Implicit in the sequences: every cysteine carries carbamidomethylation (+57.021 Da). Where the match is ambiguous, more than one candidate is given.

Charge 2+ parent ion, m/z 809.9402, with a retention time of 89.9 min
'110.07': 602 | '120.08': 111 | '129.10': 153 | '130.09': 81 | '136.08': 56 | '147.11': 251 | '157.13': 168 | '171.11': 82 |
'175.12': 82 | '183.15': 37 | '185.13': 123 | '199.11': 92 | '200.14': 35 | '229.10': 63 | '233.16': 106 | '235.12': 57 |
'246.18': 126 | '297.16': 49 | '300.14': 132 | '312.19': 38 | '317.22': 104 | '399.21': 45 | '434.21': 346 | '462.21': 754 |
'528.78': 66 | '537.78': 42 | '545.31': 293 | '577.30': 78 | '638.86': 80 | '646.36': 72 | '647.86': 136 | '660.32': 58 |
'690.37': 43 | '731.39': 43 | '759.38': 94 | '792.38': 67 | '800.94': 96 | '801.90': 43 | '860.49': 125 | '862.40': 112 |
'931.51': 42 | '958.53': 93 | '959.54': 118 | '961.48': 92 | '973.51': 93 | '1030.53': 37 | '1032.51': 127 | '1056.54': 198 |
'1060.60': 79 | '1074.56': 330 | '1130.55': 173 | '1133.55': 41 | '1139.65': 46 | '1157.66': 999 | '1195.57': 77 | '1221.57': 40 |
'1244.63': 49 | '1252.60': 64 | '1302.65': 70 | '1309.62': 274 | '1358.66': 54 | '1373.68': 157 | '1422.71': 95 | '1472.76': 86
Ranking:
1. AN[Ammonia-loss]GVHPTVTLTPMAVK, probability 70%
2. something else, probability 30%
Observed mass: 1617.866 Da
Peak assignments: imm. H at 110.07 | y1-18 at 129.10 | y1-17 at 130.09 | y1 at 147.11 | int(AV) at 171.11 | int(PT) at 199.11 | int(HP) at 235.12 | y2 at 246.18 | int(PMA) at 300.14 | int(LTP) at 312.19 | y3 at 317.22 | int(PMAV) at 399.21 | a5 at 434.21 | b5 at 462.21 | b11-18^2 at 528.78 | b11^2 at 537.78 | y5 at 545.31 | b12-18^2 at 577.30 | y12-18^2 at 638.86 | y6 at 646.36 | y12^2 at 647.86 | b8 at 759.38 | y8 at 860.49 | b10 at 973.51 | b11-18 at 1056.54 | y10 at 1060.60 | b11 at 1074.56 | y11-18 at 1139.65 | y11 at 1157.66 | b13 at 1302.65 | b14 at 1373.68 | b15 at 1472.76

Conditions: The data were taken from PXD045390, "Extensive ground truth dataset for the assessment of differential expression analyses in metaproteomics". The peptides result from digestion with trypsin. Run on Orbitrap Exploris 480, fragmented with HCD.